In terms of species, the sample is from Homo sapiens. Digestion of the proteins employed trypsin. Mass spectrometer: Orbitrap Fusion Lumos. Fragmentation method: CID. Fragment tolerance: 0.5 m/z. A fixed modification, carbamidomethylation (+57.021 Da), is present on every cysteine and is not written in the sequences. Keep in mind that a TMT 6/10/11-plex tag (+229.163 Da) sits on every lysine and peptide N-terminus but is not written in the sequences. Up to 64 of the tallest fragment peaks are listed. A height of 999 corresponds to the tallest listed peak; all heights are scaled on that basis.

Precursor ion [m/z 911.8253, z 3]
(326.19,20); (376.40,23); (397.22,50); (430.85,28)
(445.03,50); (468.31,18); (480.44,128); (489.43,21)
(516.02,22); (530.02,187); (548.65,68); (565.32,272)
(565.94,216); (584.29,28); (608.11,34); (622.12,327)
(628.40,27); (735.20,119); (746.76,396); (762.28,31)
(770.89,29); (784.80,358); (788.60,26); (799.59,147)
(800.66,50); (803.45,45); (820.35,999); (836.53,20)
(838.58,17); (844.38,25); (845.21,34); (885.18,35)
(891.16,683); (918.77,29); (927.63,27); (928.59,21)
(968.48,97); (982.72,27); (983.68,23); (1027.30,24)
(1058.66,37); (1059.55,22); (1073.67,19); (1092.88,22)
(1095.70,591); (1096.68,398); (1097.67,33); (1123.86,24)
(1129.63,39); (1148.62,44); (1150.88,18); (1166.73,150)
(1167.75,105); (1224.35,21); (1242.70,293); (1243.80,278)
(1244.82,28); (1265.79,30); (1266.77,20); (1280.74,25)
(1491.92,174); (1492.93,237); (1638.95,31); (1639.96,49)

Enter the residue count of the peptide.
Its length is 23 residues.

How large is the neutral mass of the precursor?
Result 2732.454 Da; calc: (m/z − 1.00728) × 3.

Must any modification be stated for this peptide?
No, none.

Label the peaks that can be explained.
  799.59 y7
  927.63 y8 +Q
  1095.70 y10 +PA
  1166.73 y11 +A
  1265.79 y12 +V
  1491.92 y14 +PE
  746.76 y14^2+
  468.31 b2 +TH
  628.40 b3 +C
  445.03 b5^2+ +PY
  480.44 b6^2+ +A
  1058.66 b7 +V
  530.02 b7^2+
  1129.63 b8 +A
  565.32 b8^2+
  1242.70 b9 +L
  622.12 b9^2+
  735.20 b11^2+ +PE
  784.80 b12^2+ +V
  1638.95 b13 +A
  820.35 b13^2+
  968.48 b16^2+ +PAQ
  1123.86 b19^2+ +PLT
  800.66 y7 isotope
  1059.55 b7 isotope
  1096.68 y10 isotope
  1167.75 y11 isotope
  1243.80 b9 isotope
  1266.77 y12 isotope

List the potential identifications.
THCPYAVALPEVAPAQPLTEALR
Match probability: 99%

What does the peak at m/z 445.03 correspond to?
m/z 445.03 is identified as b5^2+, representing the first 5 residues (THCPY), charge 2+.

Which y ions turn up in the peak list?
y7, y8, y10, y11, y12 and y14.

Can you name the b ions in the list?
b2, b3, b5, b6, b7, b8, b9, b11, b12, b13, b16 and b19.